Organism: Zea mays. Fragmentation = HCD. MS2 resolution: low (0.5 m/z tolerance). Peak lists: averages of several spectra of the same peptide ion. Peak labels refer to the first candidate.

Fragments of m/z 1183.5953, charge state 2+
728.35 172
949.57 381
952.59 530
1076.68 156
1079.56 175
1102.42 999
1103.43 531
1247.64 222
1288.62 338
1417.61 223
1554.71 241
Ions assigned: 1102.42 [y10]; 1288.62 [y12]; 1417.61 [y13]; 1554.71 [y14]; 1076.68 [y20²⁺]; 949.57 [b9]; 1247.64 [b12-NH3]; 1103.43 [y10 isotope]
Match: LTTIGNIVHESVPVSEDEANNK [toss-up, 60%]